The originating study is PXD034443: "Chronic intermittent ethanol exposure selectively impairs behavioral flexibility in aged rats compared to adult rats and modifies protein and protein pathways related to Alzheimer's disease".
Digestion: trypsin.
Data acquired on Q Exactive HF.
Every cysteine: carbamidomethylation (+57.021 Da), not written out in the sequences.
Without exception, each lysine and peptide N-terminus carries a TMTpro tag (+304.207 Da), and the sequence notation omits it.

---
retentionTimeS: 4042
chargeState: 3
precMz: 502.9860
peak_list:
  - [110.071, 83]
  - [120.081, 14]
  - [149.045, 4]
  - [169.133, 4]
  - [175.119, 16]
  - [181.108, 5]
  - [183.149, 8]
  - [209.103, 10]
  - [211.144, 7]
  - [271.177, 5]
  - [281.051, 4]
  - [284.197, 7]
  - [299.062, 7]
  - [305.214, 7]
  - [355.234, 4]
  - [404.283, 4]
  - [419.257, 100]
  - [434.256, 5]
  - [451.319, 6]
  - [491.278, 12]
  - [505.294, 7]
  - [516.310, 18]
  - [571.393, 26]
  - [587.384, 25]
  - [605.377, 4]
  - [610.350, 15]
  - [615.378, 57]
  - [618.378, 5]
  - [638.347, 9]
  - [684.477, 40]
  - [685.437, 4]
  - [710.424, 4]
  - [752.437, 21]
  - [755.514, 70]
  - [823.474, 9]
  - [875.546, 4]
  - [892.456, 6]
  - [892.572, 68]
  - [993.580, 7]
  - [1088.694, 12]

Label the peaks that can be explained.
175.12 [y1 +R], 571.39 [y5], 684.48 [y6 +I], 755.51 [y7 +A], 892.57 [y8 +H], 1088.69 [y10 +PV], 419.26 [b1 +N], 516.31 [b2 +P], 615.38 [b3 +V], 752.44 [b4 +H], 823.47 [b5 +A], 993.58 [b7 +IG], 271.18 [y2-NH3], 875.55 [y8-NH3], 587.38 [a3], 181.11 [HA-CO internal], 209.10 [HA internal], 284.20 [IGL internal], 355.23 [AIGL internal], 110.07 [H immonium], 305.21 [cleaved tag]

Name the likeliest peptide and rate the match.
NPVHAIGLLIR
Confidence: near certain
Could also be: none found

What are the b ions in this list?
b1, b2, b3, b4, b5 and b7.